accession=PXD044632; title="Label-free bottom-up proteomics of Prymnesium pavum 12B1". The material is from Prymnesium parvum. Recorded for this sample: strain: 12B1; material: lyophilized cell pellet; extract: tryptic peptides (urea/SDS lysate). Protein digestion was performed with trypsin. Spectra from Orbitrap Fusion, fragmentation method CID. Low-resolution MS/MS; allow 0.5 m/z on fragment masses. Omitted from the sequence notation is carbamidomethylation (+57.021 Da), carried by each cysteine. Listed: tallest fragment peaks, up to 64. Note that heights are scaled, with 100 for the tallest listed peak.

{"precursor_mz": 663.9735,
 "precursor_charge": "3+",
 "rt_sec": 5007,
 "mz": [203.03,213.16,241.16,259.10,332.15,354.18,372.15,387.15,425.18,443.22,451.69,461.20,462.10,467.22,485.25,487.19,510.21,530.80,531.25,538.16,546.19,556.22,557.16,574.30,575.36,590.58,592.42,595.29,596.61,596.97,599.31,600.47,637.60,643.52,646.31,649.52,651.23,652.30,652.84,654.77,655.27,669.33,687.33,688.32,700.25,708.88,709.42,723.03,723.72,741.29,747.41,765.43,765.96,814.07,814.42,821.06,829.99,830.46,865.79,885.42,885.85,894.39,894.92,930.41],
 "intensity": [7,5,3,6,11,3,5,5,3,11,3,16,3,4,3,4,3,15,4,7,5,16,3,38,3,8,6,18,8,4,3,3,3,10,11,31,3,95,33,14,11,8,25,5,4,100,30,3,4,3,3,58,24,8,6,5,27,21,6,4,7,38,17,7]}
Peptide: SDEELLNESAEFVHTNR
P(correct): 99%
Mods: none
Calculated monoisotopic mass: 1988.9076 Da
Mass error: -4.5 ppm
Matched intensity: 59%
Cleavages seen: 7 of 16
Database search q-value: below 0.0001
Source protein: Major facilitator superfamily (MFS) profile domain-containing protein (AB1Y20_004001, A0AB34J8P4)
Position in protein: 480-496
Neutral mass: 1988.899 Da
Identified fragments: b2+ 203.03 | b3+ 332.15 | b4-H2O+ 443.22 | b4+ 461.20 | b4+ iso1 462.10 | y9++ 530.80 | b5-H2O+ 556.22 | b5-H2O+ iso1 557.16 | b5+ 574.30 | b5+ iso1 575.36 | y10++ 595.29 | y11-H2O++ 643.52 | y11++ 652.30 | b6-H2O+ 669.33 | b6+ 687.33 | b6+ iso1 688.32 | y12++ 708.88 | y13++ 765.43 | y14++ 829.99 | y15++ 894.39 | b8+ 930.41